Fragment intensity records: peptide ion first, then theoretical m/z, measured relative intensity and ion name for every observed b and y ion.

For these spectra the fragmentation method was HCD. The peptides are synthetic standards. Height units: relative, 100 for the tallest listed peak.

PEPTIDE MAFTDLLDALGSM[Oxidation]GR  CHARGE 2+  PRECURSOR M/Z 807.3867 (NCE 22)
175.119 4% [y1]
203.085 13% [b2]
232.140 12% [y2]
350.153 19% [b3]
379.176 9% [y3]
451.201 11% [b4]
466.208 24% [y4]
523.229 100% [y5]
566.228 18% [b5]
632.814 4% [y12++]
636.313 35% [y6]
679.312 31% [b6]
706.348 26% [y13++]
707.350 33% [y7]
741.867 5% [y14++]
792.396 28% [b7]
822.377 95% [y8]
907.423 15% [b8]
935.461 63% [y9]
978.460 26% [b9]
1048.546 28% [y10]
1091.544 25% [b10]
1148.566 8% [b11]
1163.573 30% [y11]
1235.598 3% [b12]
1264.620 28% [y12]
1382.633 3% [b13]
1411.689 7% [y13]

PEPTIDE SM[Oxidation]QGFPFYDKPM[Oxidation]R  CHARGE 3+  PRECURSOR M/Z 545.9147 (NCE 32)
175.119 6% [y1]
210.107 1% [y3++]
235.075 37% [b2]
274.155 6% [y4++]
322.154 1% [y2]
331.668 2% [y5++]
363.133 4% [b3]
413.200 10% [y6++]
419.207 29% [y3]
420.155 3% [b4]
486.734 10% [y7++]
535.260 100% [y8++]
547.302 23% [y4]
567.223 5% [b5]
608.795 13% [y9++]
637.305 19% [y10++]
662.329 19% [y5]
701.335 12% [y11++]
811.344 1% [b7]
825.392 18% [y6]
972.461 7% [y7]
1069.514 19% [y8]
1216.582 1% [y9]
1273.603 1% [y10]

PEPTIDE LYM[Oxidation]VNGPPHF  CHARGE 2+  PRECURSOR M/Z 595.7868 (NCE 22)
166.086 48% [y1]
277.155 46% [b2]
303.145 6% [y2]
400.198 8% [y3]
424.190 75% [b3]
457.713 56% [y8++]
497.251 75% [y4]
513.247 22% [b9++]
523.258 21% [b4]
539.245 54% [y9++]
554.272 72% [y5]
637.301 20% [b5]
668.315 86% [y6]
694.323 26% [b6]
767.383 93% [y7]
914.419 100% [y8]
1077.482 11% [y9]

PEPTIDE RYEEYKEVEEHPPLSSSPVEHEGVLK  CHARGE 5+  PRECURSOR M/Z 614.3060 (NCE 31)
147.113 27% [y1]
228.134 2% [y6+++]
260.197 10% [y2]
320.172 2% [b2]
341.698 17% [y6++]
406.219 6% [y7++]
416.287 12% [y4]
449.214 7% [b3]
493.600 14% [y14+++]
498.228 15% [b11+++]
499.733 11% [b7++]
504.280 23% [y9++]
525.951 96% [y15+++]
530.579 3% [b12+++]
545.329 17% [y5]
547.796 5% [y10++]
549.267 6% [b8++]
578.257 47% [b4]
600.625 7% [b14+++]
629.635 6% [b15+++]
634.828 12% [y12++]
657.665 6% [y18+++]
658.646 4% [b16+++]
678.309 37% [b10++]
682.388 17% [y6]
687.657 14% [b17+++]
690.688 9% [y19+++]
691.370 13% [y13++]
733.702 14% [y20+++]
739.896 25% [y14++]
741.320 29% [b5]
746.839 100% [b11++]
776.401 5% [y21+++]
788.422 29% [y15++]
811.431 30% [y7]
869.415 7% [b6]
900.434 3% [b14++]
903.752 5% [b23+++]
910.499 7% [y8]
936.775 3% [b24+++]
1007.552 8% [y9]
1030.982 5% [b17++]
1268.648 3% [y12]
1355.611 3% [b10]

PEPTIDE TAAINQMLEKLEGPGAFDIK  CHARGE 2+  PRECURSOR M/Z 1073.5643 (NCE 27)
147.113 15% [y1]
173.092 8% [b2]
244.129 48% [b3]
260.197 98% [y2]
357.213 18% [b4]
375.224 21% [y3]
471.256 8% [b5]
522.292 28% [y4]
593.329 6% [y5]
599.315 16% [b6]
650.351 5% [y6]
730.355 23% [b7]
747.404 34% [y7]
804.425 100% [y8]
812.922 4% [b16++]
838.440 5% [y15++]
843.439 12% [b8]
886.456 5% [b17++]
895.461 36% [y16++]
933.468 38% [y9]
943.969 15% [b18++]
952.003 26% [y17++]
972.482 19% [b9]
987.522 25% [y18++]
1000.512 7% [b19++]
1023.040 4% [y19++]
1046.552 52% [y10]
1100.577 9% [b10]
1174.647 37% [y11]
1213.661 31% [b11]
1303.689 33% [y12]
1342.703 64% [b12]
1399.725 20% [b13]
1416.773 29% [y13]
1496.778 4% [b14]
1547.814 20% [y14]
1624.836 5% [b16]
1675.872 9% [y15]
1771.905 5% [b17]
1789.915 16% [y16]
1886.932 29% [b18]

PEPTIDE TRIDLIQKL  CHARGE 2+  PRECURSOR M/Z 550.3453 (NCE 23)
132.102 3% [y1]
258.156 2% [b2]
260.197 43% [y2]
356.721 3% [b6++]
365.229 1% [y6++]
388.255 15% [y3]
420.751 5% [b7++]
484.798 15% [b8++]
486.267 14% [b4]
501.340 3% [y4]
599.351 18% [b5]
614.424 13% [y5]
712.435 59% [b6]
840.494 100% [b7]
842.535 2% [y7]
968.589 5% [b8]

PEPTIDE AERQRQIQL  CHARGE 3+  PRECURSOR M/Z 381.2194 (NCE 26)
132.102 26% [y1]
201.087 2% [b2]
321.178 12% [b5++]
385.207 66% [b6++]
441.749 98% [b7++]
505.778 100% [b8++]
641.348 2% [b5]

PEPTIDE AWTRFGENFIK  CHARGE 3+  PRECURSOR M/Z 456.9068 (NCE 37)
147.113 100% [y1]
258.124 30% [b2]
260.197 38% [y2]
407.265 7% [y3]
521.308 7% [y4]
556.298 49% [y9++]
649.338 11% [y10++]
719.362 2% [b6]
848.405 3% [b7]
854.441 11% [y7]
962.448 12% [b8]
1111.589 3% [y9]

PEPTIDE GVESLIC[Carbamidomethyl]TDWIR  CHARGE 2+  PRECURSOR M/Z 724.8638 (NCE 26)
157.097 18% [b2]
175.119 8% [y1]
286.140 9% [b3]
288.203 6% [y2]
373.172 10% [b4]
425.697 1% [y6++]
474.282 9% [y3]
482.239 4% [y7++]
486.256 18% [b5]
538.781 3% [y8++]
582.298 3% [y9++]
589.309 10% [y4]
599.340 11% [b6]
646.819 8% [y10++]
690.357 20% [y5]
696.353 1% [y11++]
759.371 2% [b7]
850.388 100% [y6]
860.418 1% [b8]
963.472 99% [y7]
975.445 1% [b9]
1076.556 18% [y8]
1161.525 1% [b10]
1163.588 29% [y9]
1274.609 3% [b11]
1292.630 10% [y10]

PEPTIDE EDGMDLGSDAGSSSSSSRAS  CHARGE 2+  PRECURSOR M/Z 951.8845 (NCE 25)
177.087 1% [y2]
245.077 3% [b2]
302.098 17% [b3]
333.188 5% [y3]
420.220 8% [y4]
433.139 3% [b4]
507.252 13% [y5]
548.166 15% [b5]
594.284 14% [y6]
621.763 2% [y14++]
661.250 14% [b6]
678.305 5% [y15++]
681.316 17% [y7]
718.271 6% [b7]
735.819 2% [y16++]
768.348 21% [y8]
801.339 2% [y17++]
805.303 4% [b8]
829.850 5% [y18++]
855.380 16% [y9]
863.845 3% [b18++]
887.363 1% [y19++]
899.363 4% [b19++]
912.402 48% [y10]
920.330 6% [b9]
983.439 34% [y11]
991.367 6% [b10]
1048.389 2% [b11]
1098.466 28% [y12]
1135.421 2% [b12]
1185.498 31% [y13]
1222.453 1% [b13]
1242.519 100% [y14]
1309.485 1% [b14]
1355.603 23% [y15]
1470.630 22% [y16]
1601.671 1% [y17]
1658.692 1% [y18]

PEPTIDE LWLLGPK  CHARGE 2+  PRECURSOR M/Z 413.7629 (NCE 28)
147.113 11% [y1]
300.171 18% [b2]
301.187 27% [y3]
414.271 100% [y4]
527.355 79% [y5]
713.434 41% [y6]

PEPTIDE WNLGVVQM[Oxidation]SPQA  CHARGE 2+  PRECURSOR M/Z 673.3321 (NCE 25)
301.130 46% [b2]
315.166 100% [y3]
402.198 42% [y4]
414.214 27% [b3]
549.234 21% [y5]
570.303 52% [b5]
669.372 43% [b6]
677.292 71% [y6]
776.361 42% [y7]
797.430 17% [b7]
932.451 23% [y9]
944.466 18% [b8]
1031.498 31% [b9]
1045.535 15% [y10]

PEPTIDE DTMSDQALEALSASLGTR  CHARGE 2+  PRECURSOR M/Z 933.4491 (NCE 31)
175.119 9% [y1]
217.082 15% [b2]
276.167 5% [y2]
333.188 18% [y3]
348.122 6% [b3]
435.154 9% [b4]
446.272 12% [y4]
533.304 28% [y5]
550.181 7% [b5]
604.341 21% [y6]
678.240 6% [b6]
691.373 77% [y7]
749.277 27% [b7]
804.457 50% [y8]
862.361 6% [b8]
875.495 84% [y9]
991.404 4% [b9]
1004.537 100% [y10]
1062.441 4% [b10]
1117.621 94% [y11]
1188.658 63% [y12]
1316.717 22% [y13]
1431.744 18% [y14]
1518.776 23% [y15]
1649.816 3% [y16]

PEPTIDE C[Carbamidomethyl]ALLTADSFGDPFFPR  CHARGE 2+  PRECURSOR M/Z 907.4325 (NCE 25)
175.119 6% [y1]
232.075 23% [b2]
272.172 50% [y2]
345.159 87% [b3]
419.240 10% [y3]
458.243 29% [b4]
559.291 13% [b5]
663.361 69% [y5]
835.410 32% [y7]
982.478 25% [y8]
1069.510 29% [y9]
1151.504 12% [b11]
1184.537 47% [y10]
1255.574 61% [y11]
1356.622 100% [y12]
1469.706 40% [y13]